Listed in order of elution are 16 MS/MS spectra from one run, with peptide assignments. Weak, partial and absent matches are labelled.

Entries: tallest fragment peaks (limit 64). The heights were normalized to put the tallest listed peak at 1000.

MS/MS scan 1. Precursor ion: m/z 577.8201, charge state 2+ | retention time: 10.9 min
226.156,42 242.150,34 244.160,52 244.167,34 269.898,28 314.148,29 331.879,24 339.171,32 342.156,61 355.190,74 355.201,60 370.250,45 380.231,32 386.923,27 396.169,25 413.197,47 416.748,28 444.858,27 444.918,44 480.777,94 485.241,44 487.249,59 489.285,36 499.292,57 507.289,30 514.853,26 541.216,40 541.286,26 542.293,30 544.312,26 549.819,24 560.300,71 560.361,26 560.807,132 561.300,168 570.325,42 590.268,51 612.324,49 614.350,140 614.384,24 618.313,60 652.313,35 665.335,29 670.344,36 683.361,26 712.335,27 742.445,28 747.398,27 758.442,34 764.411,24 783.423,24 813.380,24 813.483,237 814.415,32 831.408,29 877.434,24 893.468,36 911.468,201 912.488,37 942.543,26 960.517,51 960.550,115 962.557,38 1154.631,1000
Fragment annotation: 244.167 (y2 +PK), 614.350 (y6), 742.445 (y7 +K), 813.483 (y8 +A), 960.550 (y9 +F), 480.777 (y9^2), 342.156 (b3 +GHF), 413.197 (b4 +A), 541.286 (b5 +K), 612.324 (b6 +A), 683.361 (b7 +A), 911.468 (b9 +VE), 226.156 (y2-H2O), 355.201 (y3-H2O), 942.543 (y9-H2O), 893.468 (b9-H2O), 1154.631 (parent), 242.150 (internal AAV)
Rank 1: GHFAKAAVEPK, near certain
Mods: none; Backbone bonds with an ion: 7 of 10; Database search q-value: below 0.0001

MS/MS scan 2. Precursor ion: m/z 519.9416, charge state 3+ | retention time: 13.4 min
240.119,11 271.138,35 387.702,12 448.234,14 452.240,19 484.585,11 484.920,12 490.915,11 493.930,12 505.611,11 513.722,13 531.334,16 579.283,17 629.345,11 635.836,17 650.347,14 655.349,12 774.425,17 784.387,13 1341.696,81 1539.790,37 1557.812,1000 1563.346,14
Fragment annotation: 531.334 (y4), 774.425 (y6 +QD), 452.240 (y7^2 +E), 271.138 (b3 +AQA), 655.349 (b6 +LRD), 784.387 (b7 +E), 629.345 (y5-NH3), 579.283 (y9-NH3^2), 635.836 (y10-NH3^2), 1341.696 (y11-NH3), 1557.812 (parent)
Rank 1: AQALRDEQDSLRR, very likely
Mods: none; Backbone bonds with an ion: 4 of 12; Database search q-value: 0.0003

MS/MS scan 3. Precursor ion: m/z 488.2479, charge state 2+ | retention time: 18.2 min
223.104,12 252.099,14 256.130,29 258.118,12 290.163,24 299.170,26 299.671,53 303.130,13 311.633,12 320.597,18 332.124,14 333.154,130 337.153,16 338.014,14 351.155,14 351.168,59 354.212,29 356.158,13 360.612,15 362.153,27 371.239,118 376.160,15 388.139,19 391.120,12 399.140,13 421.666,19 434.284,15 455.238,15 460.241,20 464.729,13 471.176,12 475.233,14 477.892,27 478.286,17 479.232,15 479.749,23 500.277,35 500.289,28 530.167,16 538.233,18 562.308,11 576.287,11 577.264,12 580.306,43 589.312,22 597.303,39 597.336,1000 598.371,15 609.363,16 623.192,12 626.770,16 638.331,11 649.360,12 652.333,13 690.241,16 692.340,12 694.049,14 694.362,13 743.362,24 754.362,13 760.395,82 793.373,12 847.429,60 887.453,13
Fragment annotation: 371.239 (y3 +PVR), 500.277 (y4 +E), 597.336 (y5 +P), 299.170 (y5^2), 760.395 (y6 +Y), 847.429 (y7 +S), 354.212 (y3-NH3), 580.306 (y5-NH3), 290.163 (y5-H2O^2), 743.362 (y6-NH3)
Rank 1: GASYPEPVR, near certain
Mods: none; Backbone bonds with an ion: 5 of 8; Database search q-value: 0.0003

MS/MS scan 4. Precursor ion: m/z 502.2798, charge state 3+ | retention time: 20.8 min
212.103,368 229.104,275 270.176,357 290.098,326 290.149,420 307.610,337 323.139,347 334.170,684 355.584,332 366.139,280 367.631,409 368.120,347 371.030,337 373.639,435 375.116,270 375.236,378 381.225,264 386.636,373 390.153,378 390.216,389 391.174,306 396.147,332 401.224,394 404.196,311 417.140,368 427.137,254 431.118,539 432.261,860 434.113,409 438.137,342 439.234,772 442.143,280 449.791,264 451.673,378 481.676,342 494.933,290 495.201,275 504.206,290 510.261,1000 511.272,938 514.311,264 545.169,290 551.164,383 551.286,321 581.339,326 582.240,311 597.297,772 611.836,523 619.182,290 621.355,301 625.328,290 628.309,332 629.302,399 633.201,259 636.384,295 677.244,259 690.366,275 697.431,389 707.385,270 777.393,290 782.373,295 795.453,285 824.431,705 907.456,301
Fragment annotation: 439.234 (y3 +TYR), 510.261 (y4 +A), 597.297 (y5 +S), 824.431 (y7 +NL), 795.453 (b7), 290.149 (y5-H2O^2)
Rank 1: RPKDLANLSATYR, very likely
Mods: none; Backbone bonds with an ion: 5 of 12; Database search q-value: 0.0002

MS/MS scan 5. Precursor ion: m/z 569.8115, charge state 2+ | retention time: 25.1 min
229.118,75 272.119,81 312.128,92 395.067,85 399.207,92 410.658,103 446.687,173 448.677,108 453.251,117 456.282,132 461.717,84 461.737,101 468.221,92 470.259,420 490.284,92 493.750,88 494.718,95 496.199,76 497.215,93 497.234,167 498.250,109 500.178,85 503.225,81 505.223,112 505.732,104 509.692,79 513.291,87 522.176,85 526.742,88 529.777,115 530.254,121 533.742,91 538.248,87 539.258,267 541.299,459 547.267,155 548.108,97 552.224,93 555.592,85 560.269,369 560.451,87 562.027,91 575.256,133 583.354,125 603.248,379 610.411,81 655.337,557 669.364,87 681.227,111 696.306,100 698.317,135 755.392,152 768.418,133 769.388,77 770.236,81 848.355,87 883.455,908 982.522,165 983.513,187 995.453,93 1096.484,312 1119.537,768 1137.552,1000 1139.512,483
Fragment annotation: 470.259 (y4), 541.299 (y5 +A), 655.337 (y6 +N), 768.418 (y7 +I), 883.455 (y8 +D), 982.522 (y9 +V), 669.364 (b7)
Rank 1: GVVDINAPPEK, near certain
Mods: none; Backbone bonds with an ion: 6 of 10; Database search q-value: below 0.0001

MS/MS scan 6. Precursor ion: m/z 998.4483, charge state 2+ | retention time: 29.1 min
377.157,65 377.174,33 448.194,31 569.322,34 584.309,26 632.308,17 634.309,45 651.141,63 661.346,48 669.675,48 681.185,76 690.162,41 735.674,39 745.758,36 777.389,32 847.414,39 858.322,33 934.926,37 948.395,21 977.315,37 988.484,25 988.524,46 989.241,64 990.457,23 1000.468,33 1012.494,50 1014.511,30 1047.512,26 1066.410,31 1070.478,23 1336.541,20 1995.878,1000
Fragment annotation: 632.308 (y6), 1336.541 (y13), 377.157 (b3 +[Gln->pyro-Glu]-QHQ), 448.194 (b4 +A), 1014.511 (b10-H2O), 1995.878 (parent)
Rank 1: [Gln->pyro-Glu]-QHQAVLDAVSC[Carbamidomethyl]GDAEGAER, toss-up

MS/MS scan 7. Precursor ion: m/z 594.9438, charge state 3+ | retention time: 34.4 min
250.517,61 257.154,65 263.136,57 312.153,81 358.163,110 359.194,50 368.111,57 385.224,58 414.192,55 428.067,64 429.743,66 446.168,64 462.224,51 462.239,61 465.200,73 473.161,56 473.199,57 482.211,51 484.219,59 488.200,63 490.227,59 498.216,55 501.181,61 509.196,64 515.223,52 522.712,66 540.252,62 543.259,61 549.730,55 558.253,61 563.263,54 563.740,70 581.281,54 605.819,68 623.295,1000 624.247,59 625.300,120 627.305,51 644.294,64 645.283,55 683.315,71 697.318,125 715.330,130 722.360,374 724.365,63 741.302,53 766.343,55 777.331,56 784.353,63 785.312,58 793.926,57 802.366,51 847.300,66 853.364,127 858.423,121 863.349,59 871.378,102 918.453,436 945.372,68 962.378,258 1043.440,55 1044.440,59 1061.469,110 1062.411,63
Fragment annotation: 623.295 (y5), 312.153 (y5^2), 722.360 (y6 +V), 644.294 (b6), 715.330 (b7 +A), 802.366 (b8 +S), 962.378 (b9 +C[Carbamidomethyl]), 1061.469 (b10 +V), 498.216 (b5-NH3), 697.318 (b7-H2O), 784.353 (b8-H2O), 945.372 (b9-NH3), 1043.440 (b10-H2O), 1044.440 (b10-NH3)
Rank 1: TLGQDEASC[Carbamidomethyl]VVYGMPR, very likely
Mods: carbamidomethylation on C9; Backbone bonds with an ion: 6 of 15; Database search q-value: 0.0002

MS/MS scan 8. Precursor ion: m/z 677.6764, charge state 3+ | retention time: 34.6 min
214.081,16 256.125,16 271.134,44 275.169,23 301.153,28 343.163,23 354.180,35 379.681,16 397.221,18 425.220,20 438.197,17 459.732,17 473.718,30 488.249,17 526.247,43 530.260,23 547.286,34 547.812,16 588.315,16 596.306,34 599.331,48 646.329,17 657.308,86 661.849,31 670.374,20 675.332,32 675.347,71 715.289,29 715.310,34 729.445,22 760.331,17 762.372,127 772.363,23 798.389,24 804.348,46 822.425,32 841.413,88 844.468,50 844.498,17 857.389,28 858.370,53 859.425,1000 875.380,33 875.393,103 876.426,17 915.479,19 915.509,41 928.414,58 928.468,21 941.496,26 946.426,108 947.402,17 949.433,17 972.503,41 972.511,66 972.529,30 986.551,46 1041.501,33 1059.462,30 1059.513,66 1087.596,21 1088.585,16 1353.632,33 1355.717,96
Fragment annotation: 547.286 (y5), 675.347 (y6 +Q), 762.372 (y7 +S), 859.425 (y8 +P), 972.511 (y9 +L), 1355.717 (y14), 804.348 (b8), 875.393 (b9 +A), 946.426 (b10 +A), 1059.513 (b11 +I), 530.260 (y5-NH3), 841.413 (y8-H2O), 941.496 (y19-H2O^2), 715.310 (b7-H2O), 857.389 (b9-H2O), 858.370 (b9-NH3), 928.414 (b10-H2O), 1041.501 (b11-H2O), 301.153 (internal QTA)
Rank 1: MLTQSDGAAAILPSQTAAER, very likely
Mods: none; Backbone bonds with an ion: 9 of 19; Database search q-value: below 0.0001

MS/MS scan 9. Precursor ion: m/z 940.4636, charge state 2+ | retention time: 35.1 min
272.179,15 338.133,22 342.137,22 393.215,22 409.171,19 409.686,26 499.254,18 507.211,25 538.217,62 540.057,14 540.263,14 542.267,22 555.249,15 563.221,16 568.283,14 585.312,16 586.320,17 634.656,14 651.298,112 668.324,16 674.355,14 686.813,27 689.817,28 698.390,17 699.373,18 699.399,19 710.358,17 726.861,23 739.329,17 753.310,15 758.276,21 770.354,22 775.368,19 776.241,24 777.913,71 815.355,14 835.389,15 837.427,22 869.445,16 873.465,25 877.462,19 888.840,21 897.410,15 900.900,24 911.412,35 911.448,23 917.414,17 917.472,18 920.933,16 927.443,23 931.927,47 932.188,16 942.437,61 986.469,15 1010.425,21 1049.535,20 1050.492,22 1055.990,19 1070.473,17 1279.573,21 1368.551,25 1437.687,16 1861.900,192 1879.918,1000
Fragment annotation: 585.312 (y6), 698.390 (y7 +I), 1049.535 (y10 +TSY), 555.249 (b5), 668.324 (b6 +I), 568.283 (y6-NH3), 1437.687 (y13-NH3), 338.133 (b3-NH3), 409.171 (b4-NH3), 538.217 (b5-NH3), 651.298 (b6-NH3), 1879.918 (parent)
Rank 1: QPEAEIYTSYIGQGAPR, very likely
Mods: none; Backbone bonds with an ion: 5 of 16; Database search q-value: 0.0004

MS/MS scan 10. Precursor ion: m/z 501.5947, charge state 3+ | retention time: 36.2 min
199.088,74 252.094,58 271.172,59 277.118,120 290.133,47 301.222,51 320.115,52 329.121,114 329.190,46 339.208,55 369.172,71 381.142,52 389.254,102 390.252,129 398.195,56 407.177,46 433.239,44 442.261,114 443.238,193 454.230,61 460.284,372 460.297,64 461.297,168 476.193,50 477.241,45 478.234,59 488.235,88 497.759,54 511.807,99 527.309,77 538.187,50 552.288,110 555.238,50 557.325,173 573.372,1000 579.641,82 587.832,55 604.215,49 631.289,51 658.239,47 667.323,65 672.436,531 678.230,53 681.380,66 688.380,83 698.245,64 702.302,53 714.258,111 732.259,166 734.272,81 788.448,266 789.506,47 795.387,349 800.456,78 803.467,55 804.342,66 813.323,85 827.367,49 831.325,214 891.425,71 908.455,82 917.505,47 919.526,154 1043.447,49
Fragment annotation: 389.254 (y3 +TIR), 460.284 (y4 +A), 573.372 (y5 +L), 672.436 (y6 +V), 732.259 (b7), 831.325 (b8 +V), 271.172 (y2-NH3), 714.258 (b7-H2O), 813.323 (b8-H2O)
Rank 1: EEEGETGVVLATIR, very likely
Mods: none; Backbone bonds with an ion: 5 of 13; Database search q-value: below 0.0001

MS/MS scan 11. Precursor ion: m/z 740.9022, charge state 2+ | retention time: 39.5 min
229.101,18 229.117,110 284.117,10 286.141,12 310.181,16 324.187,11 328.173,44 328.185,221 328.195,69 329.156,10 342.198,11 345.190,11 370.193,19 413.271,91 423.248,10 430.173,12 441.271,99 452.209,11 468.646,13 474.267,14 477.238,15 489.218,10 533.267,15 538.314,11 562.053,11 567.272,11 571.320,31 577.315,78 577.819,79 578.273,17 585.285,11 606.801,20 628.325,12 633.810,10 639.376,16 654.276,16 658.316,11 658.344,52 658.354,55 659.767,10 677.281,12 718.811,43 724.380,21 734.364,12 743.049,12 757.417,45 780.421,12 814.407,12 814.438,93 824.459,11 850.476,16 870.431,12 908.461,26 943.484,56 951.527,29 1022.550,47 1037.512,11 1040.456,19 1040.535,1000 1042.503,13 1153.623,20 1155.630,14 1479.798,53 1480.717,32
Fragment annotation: 474.267 (y4), 571.320 (y5 +P), 658.354 (y6 +S), 757.417 (y7 +V), 814.438 (y8 +G), 943.484 (y9 +E), 1040.535 (y10 +P), 1153.623 (y11 +L), 577.315 (y11^2), 229.117 (b2 +VE), 328.185 (b3 +V), 441.271 (b4 +L), 538.314 (b5 +P), 724.380 (b7 +EG), 310.181 (b3-H2O), 286.141 (internal EGV), 577.819 (y11^2 13C)
Rank 1: VEVLPEGVSPLDAR, near certain
Mods: none; Backbone bonds with an ion: 9 of 13; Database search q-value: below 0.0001

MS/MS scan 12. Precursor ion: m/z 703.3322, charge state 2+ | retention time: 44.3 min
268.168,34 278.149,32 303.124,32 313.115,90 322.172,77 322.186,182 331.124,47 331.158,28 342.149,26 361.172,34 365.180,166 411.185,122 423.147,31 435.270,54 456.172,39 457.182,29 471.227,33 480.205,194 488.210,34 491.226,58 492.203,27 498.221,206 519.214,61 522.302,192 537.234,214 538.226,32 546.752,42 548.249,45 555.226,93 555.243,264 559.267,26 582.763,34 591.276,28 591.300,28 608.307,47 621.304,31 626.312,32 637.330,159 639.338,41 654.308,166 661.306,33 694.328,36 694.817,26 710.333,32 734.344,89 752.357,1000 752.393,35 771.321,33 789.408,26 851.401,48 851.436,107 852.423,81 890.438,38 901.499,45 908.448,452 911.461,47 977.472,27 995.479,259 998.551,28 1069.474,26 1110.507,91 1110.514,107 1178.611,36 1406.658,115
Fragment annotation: 322.186 (y2 +FR), 435.270 (y3 +I), 522.302 (y4 +S), 637.330 (y5 +D), 752.357 (y6 +D), 851.436 (y7 +V), 908.448 (y8 +G), 995.479 (y9 +S), 1110.507 (y10 +D), 591.276 (y11^2 +A), 411.185 (b4), 498.221 (b5 +S), 555.243 (b6 +G), 654.308 (b7 +V), 734.344 (y6-H2O), 890.438 (y8-H2O), 977.472 (y9-H2O), 546.752 (y10-H2O^2), 582.763 (y11-NH3^2), 278.149 (b3-H2O), 480.205 (b5-H2O), 537.234 (b6-H2O), 268.168 (a3), 626.312 (a7), 694.328 (parent-H2O^2), 694.817 (parent-NH3^2), 331.124 (internal ADSG)
Rank 1: [Gln->pyro-Glu]-QIADSGVDDSIFR, near certain
Mods: cyclisation to pyroglutamate on the N-terminus; Backbone bonds with an ion: 10 of 12; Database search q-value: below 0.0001

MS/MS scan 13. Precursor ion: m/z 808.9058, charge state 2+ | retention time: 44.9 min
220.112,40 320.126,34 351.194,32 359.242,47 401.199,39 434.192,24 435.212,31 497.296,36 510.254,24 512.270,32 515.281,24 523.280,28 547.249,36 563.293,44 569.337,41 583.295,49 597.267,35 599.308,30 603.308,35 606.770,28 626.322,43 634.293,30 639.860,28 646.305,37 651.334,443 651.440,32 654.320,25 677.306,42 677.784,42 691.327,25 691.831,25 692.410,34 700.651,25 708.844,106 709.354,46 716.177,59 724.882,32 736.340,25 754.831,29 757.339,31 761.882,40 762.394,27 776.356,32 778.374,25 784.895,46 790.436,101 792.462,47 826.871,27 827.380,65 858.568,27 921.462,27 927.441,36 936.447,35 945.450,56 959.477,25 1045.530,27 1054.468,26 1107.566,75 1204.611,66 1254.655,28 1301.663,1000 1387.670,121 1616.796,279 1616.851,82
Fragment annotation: 359.242 (y3 +IAR), 790.436 (y8), 1107.566 (y10 +WM), 1204.611 (y11 +P), 1301.663 (y12 +P), 651.334 (y12^2), 708.844 (y13^2 +D), 510.254 (b5), 827.380 (b7 +WM), 1054.468 (b10-H2O), 1616.796 (parent)
Rank 1: LSDPPWMSSAVSIAR, very likely
Mods: none; Backbone bonds with an ion: 6 of 14; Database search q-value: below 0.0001

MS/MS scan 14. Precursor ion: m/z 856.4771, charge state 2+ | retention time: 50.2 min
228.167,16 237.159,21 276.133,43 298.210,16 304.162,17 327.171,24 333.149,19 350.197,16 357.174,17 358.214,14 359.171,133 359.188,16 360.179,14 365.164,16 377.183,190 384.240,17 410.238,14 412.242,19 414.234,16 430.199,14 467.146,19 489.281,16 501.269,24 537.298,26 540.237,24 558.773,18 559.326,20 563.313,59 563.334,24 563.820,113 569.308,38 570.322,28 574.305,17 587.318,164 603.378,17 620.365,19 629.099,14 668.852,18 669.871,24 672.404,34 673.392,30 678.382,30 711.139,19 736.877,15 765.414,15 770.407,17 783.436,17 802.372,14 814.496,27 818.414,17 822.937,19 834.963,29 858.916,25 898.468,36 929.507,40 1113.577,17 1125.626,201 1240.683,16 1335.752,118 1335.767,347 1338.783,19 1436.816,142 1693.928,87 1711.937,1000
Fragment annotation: 304.162 (y2 +ER), 672.404 (y6), 929.507 (y9 +DAA), 1125.626 (y11 +PV), 563.313 (y11^2), 1335.767 (y13 +PL), 1436.816 (y14 +T), 276.133 (b3 +FGA), 377.183 (b4 +T), 587.318 (b6 +PL), 783.436 (b8 +PV), 898.468 (b9 +D), 359.171 (b4-H2O), 569.308 (b6-H2O), 559.326 (a6), 1711.937 (parent), 357.174 (internal VDAA)
Rank 1: FGATPLPVDAAALAIER, very likely
Mods: none; Backbone bonds with an ion: 7 of 16; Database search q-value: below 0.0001

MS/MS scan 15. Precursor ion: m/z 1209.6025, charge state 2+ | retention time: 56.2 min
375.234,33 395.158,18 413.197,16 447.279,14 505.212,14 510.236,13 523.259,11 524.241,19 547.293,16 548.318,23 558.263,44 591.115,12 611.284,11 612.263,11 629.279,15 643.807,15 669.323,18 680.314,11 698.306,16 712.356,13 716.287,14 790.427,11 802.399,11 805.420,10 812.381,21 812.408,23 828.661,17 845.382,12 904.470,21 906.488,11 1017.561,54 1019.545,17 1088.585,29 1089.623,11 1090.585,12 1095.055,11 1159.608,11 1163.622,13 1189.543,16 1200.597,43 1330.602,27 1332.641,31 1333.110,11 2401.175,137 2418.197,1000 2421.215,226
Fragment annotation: 375.234 (y3 +TVR), 904.470 (y8), 1017.561 (y9 +L), 1088.585 (y10 +A), 1159.608 (y11 +A), 629.279 (b6), 1330.602 (b13), 611.284 (b6-H2O), 612.263 (b6-NH3), 698.306 (b7-H2O), 812.381 (b8-NH3), 1200.597 (parent-H2O^2), 2418.197 (parent)
Rank 1: TEQQAASLEETAAALDELTATVR, toss-up

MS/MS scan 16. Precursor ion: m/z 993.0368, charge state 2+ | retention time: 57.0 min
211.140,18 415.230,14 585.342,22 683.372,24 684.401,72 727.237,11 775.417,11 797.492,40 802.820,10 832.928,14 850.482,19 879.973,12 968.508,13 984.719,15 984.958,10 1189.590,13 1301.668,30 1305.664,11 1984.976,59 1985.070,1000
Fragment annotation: 1301.668 (y12), 211.140 (b2 +LP), 585.342 (b6), 684.401 (b7 +V), 797.492 (b8 +L), 1985.070 (parent)
Rank 1: LPIGFGVLAVDEEAQALSR, toss-up

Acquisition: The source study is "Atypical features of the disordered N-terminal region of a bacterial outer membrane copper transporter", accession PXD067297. Sample origin: Caulobacter vibrioides NA1000. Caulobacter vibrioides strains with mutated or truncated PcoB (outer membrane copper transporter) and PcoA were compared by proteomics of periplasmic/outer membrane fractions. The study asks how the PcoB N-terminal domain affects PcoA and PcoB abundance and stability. Sample conditions: strain: NA1000; medium: PYE. Protease: trypsin. Acquisition was done on timsTOF Pro.